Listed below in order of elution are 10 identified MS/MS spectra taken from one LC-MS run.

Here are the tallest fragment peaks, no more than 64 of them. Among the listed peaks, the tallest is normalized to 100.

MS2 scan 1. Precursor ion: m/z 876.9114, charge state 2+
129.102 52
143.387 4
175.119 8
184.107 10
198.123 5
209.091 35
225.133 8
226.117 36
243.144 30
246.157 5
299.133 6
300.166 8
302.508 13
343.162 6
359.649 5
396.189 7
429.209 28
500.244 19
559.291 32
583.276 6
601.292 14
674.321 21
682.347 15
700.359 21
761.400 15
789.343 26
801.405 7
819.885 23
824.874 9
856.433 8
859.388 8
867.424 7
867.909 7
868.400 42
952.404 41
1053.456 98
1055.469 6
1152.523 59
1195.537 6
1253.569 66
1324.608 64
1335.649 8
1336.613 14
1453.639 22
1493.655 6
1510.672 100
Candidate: NKGEATVTYDDQNAAR (prob. 99%)
Annotated peaks:
175.12 y1
225.13 b2-18
226.12 b2-17
243.14 b2
246.16 y2
300.17 b3
429.21 b4
500.24 b5
559.29 y5
583.28 b6-18
601.29 b6
674.32 y6
682.35 b7-18
700.36 b7
789.34 y7
801.41 b8
819.89 y15(2+)
867.91 parent-18(2+)
868.40 parent-17(2+)
952.40 y8
1053.46 y9
1152.52 y10
1253.57 y11
1324.61 y12
1453.64 y13
1493.66 y14-17
1510.67 y14

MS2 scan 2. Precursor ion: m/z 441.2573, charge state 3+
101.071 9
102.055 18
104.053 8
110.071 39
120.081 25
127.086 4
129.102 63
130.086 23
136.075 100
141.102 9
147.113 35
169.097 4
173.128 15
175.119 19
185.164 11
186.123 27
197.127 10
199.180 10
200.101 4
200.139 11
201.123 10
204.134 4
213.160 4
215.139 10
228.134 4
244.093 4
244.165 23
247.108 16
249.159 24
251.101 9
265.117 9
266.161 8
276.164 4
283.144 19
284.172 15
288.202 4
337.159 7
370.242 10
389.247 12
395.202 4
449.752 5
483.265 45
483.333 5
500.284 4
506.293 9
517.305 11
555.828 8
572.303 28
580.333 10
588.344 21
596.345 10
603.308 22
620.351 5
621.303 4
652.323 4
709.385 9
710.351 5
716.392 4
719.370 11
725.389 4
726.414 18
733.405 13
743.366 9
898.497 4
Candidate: KQILNEIAQHK (prob. 99%)
Annotated peaks:
101.07 imm Q
102.06 imm E
110.07 imm H
120.08 b2-18(2+)
129.10 y1-18
130.09 y1-17
147.11 y1
266.16 y2-18
284.17 y2
337.16 int AQH
370.24 b3
395.20 y3-17
483.27 y4
483.33 b4
596.35 y5
709.39 b6-17
725.39 y6
726.41 b6

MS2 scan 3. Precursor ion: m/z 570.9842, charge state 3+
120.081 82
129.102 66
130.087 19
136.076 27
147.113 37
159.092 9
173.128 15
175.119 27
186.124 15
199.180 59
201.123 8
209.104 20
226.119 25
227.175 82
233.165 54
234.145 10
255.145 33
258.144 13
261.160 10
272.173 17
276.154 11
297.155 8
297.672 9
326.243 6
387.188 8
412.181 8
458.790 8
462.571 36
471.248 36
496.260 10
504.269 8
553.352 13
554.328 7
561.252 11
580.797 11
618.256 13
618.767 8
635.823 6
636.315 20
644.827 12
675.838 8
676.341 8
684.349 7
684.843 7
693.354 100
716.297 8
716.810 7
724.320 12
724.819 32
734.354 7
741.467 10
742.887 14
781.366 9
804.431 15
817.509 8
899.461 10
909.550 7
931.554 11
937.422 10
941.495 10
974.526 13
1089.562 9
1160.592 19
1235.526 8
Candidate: LLVPQADGEDELKKR (prob. 99%)
Annotated peaks:
175.12 y1
199.18 a2
227.18 b2
297.16 int PQA
326.24 b3
412.18 int PQAD
462.57 y12(3+)
580.80 y10(2+)
635.82 y11-18(2+)
636.32 y11-17(2+)
644.83 y11(2+)
684.35 y12-18(2+)
684.84 y12-17(2+)
693.35 y12(2+)
742.89 y13(2+)
974.53 y8
1089.56 y9
1160.59 y10

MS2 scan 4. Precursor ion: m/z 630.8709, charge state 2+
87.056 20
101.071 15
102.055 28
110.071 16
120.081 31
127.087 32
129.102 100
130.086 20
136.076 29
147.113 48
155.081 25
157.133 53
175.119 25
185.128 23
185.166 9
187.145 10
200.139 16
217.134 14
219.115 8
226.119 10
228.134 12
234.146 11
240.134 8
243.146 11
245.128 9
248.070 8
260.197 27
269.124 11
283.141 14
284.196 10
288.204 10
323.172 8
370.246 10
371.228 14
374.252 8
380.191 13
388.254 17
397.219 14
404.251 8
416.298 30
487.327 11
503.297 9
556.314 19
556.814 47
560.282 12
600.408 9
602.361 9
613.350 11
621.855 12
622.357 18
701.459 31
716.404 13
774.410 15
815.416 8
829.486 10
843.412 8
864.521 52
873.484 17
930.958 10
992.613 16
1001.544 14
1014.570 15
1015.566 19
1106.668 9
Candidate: GPNKYTLVQLK (prob. 99%)
Annotated peaks:
87.06 imm N
101.07 imm Q
127.09 a2
129.10 y1-18
130.09 y1-17
136.08 imm Y
147.11 y1
155.08 b2
200.14 int VQ-28
228.13 int VQ
243.15 int NK
260.20 y2
269.12 b3
370.25 y3-18
371.23 y3-17
380.19 b4-17
388.25 y3
397.22 b4
487.33 y4
560.28 b5
600.41 y5
602.36 y10(2+)
621.86 parent-18(2+)
622.36 parent-17(2+)
701.46 y6
774.41 b7
864.52 y7
873.48 b8
992.61 y8
1001.54 b9
1106.67 y9
Probable second peptide in the scan: FPGQLNADLRK/2 at m/z 629.85, with b2 245.13, y3 416.30, y6 716.40, y7 829.49, y9 1014.57

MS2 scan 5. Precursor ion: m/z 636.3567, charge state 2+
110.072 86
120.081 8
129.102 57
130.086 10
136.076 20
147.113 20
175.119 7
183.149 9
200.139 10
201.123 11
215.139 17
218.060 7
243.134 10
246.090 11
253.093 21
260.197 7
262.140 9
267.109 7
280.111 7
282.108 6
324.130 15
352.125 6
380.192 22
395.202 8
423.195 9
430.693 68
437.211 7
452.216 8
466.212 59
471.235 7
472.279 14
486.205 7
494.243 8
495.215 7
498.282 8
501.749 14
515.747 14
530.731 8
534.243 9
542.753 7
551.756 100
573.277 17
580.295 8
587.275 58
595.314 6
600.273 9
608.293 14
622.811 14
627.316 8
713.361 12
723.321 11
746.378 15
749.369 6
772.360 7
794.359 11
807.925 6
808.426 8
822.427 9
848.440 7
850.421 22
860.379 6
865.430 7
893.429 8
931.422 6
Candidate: MNVDKIVPIDK (prob. 90%)
Annotated peaks:
129.10 y1-18
130.09 y1-17
147.11 y1
246.09 b2
262.14 y2
472.28 y4

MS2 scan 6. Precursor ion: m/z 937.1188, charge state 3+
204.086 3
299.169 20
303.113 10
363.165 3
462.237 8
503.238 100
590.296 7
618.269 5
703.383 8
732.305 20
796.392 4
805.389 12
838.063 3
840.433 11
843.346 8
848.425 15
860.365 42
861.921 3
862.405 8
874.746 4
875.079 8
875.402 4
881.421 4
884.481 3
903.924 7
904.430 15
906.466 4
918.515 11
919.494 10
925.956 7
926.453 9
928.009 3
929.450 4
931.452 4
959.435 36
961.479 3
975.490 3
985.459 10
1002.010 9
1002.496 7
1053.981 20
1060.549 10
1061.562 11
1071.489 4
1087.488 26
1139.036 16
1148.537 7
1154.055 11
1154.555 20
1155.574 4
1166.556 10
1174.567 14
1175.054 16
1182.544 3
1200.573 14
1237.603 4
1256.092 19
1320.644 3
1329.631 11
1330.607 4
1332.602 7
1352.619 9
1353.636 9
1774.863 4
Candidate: VAQYAGLHYYADKELQVQNDPAC[Carbamidomethyl]R (prob. 99%)
Annotated peaks:
299.17 b3
363.17 int AQY
462.24 b4
503.24 y4
590.30 b6
618.27 y5
703.38 b7
732.31 y6
796.39 b14-18(2+)
805.39 b14(2+)
840.43 b8
843.35 y7-17
860.37 y7
861.92 b15(2+)
903.92 y15(2+)
904.43 y15(2+) iso1
925.96 b16(2+)
926.45 b16(2+) iso1
931.45 parent-17(3+)
959.44 y8
975.49 b17(2+)
985.46 y16(2+)
1053.98 y17(2+)
1087.49 y9
1139.04 y19(2+)
1148.54 b10-18
1154.06 b20(2+)
1154.56 b20(2+) iso1
1166.56 b10
1174.57 y20(2+)
1200.57 y10
1237.60 b11
1256.09 y21(2+)
1329.63 y11
1352.62 b12

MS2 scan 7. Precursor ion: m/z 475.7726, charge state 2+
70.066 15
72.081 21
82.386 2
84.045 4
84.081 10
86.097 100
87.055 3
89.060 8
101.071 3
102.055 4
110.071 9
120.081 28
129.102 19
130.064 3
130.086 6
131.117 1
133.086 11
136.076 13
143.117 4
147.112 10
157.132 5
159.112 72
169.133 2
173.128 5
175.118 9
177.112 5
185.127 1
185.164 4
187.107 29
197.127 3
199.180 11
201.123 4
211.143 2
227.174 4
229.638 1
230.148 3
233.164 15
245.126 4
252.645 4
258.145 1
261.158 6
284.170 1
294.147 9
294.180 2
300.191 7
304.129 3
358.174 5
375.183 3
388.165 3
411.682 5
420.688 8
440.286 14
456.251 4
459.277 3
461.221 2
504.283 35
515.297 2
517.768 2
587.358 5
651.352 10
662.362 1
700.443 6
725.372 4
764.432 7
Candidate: SVLFPLM[Oxidation]K (prob. 99%)
Annotated peaks:
70.07 imm P
72.08 imm V
84.08 imm K-17
86.10 imm L/I
120.08 imm F
129.10 y1-18
130.09 y1-17
147.11 y1
159.11 a2
187.11 b2
211.14 int PL
230.15 y2-64
233.16 int LF-28
245.13 int FP
252.65 y4(2+)
261.16 int LF
294.15 y2
300.19 b3
440.29 y4-64
504.28 y4
651.35 y5
764.43 y6

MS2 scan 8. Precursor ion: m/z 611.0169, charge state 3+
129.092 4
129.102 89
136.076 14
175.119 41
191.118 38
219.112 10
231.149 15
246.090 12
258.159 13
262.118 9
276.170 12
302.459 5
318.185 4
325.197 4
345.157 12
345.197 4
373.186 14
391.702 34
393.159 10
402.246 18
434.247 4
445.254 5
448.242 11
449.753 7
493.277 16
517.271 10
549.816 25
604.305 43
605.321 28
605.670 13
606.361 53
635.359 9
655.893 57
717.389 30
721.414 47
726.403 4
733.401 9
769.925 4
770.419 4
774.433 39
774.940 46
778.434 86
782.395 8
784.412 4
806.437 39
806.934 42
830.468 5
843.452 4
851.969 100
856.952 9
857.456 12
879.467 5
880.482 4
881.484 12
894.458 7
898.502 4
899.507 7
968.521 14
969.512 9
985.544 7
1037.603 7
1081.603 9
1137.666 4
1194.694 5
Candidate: KFNMVIISPILERDR (prob. 90%)
Annotated peaks:
175.12 y1
246.09 int NM
258.16 b2-18
262.12 int FN
276.17 b2
345.16 int NMV
373.19 b3-17
393.16 int FNM
449.75 y7(2+)
493.28 y8(2+)
549.82 y9(2+)
606.36 y10(2+)
655.89 y11(2+)
721.41 y12(2+)
733.40 b6
769.93 y13-17(2+)
778.43 y13(2+)
843.45 y14-17(2+)
851.97 y14(2+)
881.48 y7-17
898.50 y7
968.52 y8-17
985.54 y8
1081.60 y9-17
1194.69 y10-17
Probable second peptide in the scan: AFPARPVNM[Oxidation]LLSDINR/3 at m/z 610.66, with b2 219.11, y3 402.25, y4 517.27, y5 604.31, y6 717.39, y7 830.47

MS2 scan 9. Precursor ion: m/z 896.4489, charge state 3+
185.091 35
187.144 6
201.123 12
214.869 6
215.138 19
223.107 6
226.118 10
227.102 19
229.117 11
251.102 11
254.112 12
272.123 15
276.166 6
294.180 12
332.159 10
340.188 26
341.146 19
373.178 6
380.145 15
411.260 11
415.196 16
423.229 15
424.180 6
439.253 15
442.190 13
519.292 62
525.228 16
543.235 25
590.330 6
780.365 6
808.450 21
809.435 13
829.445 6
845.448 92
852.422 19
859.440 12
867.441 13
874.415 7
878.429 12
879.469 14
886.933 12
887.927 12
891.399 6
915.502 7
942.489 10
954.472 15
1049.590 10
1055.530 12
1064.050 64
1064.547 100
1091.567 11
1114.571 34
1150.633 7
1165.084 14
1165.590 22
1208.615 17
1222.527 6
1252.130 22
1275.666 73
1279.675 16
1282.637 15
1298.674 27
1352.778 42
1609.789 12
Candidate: SPSSTTPFSSFGTKPSFVPSAAPQFK (prob. 90%)
Annotated peaks:
185.09 b2
226.12 int PQ
254.11 b3-18
272.12 b3
294.18 y2
332.16 int PFS
341.15 b4-18
423.23 y8(2+)
442.19 b5-18
519.29 y4
543.24 b6-18
590.33 y5
845.45 y8
867.44 y25(3+)
1055.53 y20-17(2+)
1064.05 y20(2+)
1064.55 y20(2+) iso1
1114.57 y21(2+)
1165.08 y22(2+)
1165.59 y22(2+) iso1
1208.62 y23(2+)
1252.13 y24(2+)
1275.67 y12

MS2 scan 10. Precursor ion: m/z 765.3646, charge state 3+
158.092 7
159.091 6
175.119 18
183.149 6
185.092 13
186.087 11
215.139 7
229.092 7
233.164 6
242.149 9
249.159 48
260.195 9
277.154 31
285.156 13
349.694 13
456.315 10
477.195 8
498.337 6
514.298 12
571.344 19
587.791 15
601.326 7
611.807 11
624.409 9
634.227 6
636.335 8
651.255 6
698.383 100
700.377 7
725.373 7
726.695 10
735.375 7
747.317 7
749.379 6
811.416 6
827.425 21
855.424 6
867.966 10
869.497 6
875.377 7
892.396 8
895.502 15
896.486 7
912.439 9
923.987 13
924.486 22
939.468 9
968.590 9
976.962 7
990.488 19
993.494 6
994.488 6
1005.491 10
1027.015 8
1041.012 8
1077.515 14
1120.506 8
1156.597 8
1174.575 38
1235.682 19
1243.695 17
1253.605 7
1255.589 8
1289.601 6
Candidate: NGGYC[Carbamidomethyl]VLQIDPSYEPSPIER (prob. 99%)
Annotated peaks:
158.09 y1-17
175.12 y1
185.09 int PS
229.09 b3
242.15 int LQ
349.69 y6(2+)
477.20 int PSYE
514.30 y4
587.79 y10(2+)
601.33 y5
634.23 b6-17
651.26 b6
698.38 y6
747.32 b7-17
827.43 y7
875.38 b8-17
892.40 b8
990.49 y8
1077.52 y9
1120.51 b10
1174.58 y10
1289.60 y11

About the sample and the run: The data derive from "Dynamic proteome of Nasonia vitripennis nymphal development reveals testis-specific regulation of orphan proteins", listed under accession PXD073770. Sampled organism(s): Nasonia vitripennis. Proteins were subjected to digestion with trypsin. The data come from Q Exactive HF.